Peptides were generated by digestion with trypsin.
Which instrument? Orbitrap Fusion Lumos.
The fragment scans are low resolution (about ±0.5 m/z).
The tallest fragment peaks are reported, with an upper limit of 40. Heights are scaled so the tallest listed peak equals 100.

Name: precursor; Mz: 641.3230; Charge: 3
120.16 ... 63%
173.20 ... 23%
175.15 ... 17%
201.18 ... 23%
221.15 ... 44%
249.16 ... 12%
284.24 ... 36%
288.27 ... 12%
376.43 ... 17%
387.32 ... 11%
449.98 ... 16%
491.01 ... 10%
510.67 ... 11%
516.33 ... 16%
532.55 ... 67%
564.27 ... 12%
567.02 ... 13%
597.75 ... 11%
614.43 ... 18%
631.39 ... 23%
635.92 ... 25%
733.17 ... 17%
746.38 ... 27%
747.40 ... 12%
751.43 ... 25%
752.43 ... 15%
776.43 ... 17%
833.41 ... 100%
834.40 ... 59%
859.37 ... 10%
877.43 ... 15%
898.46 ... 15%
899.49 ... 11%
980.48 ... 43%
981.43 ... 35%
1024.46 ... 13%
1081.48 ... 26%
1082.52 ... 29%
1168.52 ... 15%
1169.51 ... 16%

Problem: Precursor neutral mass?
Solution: M = (m/z − 1.00728) × 3 = 1920.947 Da.

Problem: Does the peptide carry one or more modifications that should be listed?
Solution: Negative.

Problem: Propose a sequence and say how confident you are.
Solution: VRDEFETFFHRPQTL
Confidence: 99%

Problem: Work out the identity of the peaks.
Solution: {"120.16": "imm. F", "376.43": "y6(2+)", "449.98": "y7(2+)", "564.27": "b13(3+)", "597.75": "b14(3+)", "614.43": "y5", "733.17": "b11(2+)", "751.43": "y6", "752.43": "y6 M+1", "776.43": "b6 or y12(2+)", "859.37": "b7-H2O", "877.43": "b7", "898.46": "y7", "1024.46": "b8"}

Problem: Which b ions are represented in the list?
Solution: b7, b8, b11, b13 and b14.

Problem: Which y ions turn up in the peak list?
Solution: y5, y6 and y7.

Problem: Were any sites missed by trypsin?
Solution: Missed cleavages: 1; C-terminal to R2.

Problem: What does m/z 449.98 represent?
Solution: m/z 449.98 is identified as y7(2+), representing the last 7 residues (FHRPQTL), charge 2+.